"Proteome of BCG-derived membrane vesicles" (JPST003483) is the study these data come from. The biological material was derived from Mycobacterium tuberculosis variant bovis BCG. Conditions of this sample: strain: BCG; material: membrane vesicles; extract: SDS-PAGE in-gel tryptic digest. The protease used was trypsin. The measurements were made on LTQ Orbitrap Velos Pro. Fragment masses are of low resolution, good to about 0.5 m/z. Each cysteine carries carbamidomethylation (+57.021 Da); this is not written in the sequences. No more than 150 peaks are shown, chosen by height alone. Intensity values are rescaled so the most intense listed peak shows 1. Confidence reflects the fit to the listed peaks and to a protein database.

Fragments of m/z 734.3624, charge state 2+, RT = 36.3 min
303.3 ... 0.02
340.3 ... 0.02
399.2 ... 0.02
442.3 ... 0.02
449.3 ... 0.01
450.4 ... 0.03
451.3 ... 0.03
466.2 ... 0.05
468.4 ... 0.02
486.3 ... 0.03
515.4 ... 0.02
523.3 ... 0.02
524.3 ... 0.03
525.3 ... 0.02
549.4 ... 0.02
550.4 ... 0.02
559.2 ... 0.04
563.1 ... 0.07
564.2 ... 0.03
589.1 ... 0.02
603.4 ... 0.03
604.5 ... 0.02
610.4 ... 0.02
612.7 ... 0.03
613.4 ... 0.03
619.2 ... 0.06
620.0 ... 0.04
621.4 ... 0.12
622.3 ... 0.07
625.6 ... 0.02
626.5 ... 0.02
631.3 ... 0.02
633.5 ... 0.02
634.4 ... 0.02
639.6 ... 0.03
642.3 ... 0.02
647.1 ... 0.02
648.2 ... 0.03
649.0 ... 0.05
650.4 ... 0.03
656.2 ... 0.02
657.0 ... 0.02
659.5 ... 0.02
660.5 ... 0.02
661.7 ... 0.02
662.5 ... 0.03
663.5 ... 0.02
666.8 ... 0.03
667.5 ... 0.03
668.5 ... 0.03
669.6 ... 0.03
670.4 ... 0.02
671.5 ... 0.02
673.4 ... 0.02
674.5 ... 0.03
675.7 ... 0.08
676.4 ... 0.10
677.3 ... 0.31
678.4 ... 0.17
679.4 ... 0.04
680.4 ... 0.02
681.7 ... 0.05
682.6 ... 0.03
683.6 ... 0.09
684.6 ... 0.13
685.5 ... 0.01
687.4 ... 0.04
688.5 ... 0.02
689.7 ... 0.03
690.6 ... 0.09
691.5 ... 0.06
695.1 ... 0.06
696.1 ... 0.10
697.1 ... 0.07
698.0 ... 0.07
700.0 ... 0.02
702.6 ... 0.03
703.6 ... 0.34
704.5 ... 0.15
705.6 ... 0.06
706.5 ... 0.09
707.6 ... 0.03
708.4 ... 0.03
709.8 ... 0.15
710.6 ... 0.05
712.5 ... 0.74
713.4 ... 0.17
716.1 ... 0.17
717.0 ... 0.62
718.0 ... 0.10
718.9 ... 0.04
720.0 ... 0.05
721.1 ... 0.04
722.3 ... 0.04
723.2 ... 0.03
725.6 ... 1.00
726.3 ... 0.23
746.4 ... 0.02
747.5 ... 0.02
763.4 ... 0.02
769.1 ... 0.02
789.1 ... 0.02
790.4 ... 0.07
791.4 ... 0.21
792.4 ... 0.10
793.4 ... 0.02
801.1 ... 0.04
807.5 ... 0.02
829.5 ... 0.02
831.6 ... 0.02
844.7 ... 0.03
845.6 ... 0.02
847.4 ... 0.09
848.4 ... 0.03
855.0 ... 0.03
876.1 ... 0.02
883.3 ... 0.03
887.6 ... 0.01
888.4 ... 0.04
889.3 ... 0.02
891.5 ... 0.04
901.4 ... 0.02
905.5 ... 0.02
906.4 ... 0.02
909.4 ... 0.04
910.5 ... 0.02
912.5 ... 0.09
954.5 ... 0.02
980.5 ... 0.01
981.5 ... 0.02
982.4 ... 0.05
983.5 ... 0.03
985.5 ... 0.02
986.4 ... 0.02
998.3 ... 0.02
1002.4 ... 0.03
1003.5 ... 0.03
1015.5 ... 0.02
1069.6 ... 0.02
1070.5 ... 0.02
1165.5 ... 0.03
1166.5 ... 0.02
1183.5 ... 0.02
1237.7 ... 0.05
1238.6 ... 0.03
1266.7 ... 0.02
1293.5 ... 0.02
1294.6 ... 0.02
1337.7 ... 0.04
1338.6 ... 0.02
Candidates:
1. ILLLDGLPNYQR, carrying an iron(III) ion in place of three protons (+52.911 Da) at an undetermined site (90%)
Source protein: Bacterioferritin BfrA (bfr, P9WPQ9)
Protein positions: 62-73
Neutral mass: 1466.710 Da
Fragment assignments: 466.2: y_3; 677.3: y_5; 790.4: y_6; 847.4: y_7; 340.3: b_3; 791.4: b_7; 888.4: b_8; 1002.4: b_9; 1165.5: b_10; 1293.5: b_11; 1337.7: y_11-NH3; 985.5: b_9-NH3; 621.4: b_5 or y_10^2; 725.6: p-H2O^2; 726.3: p-NH3^2; 792.4: b_7 M+1; 848.4: y_7 M+1; 889.3: b_8 M+1; 986.4: b_9-NH3 M+1; 1166.5: b_10 M+1; 1294.6: b_11 M+1; 1338.6: y_11-NH3 M+1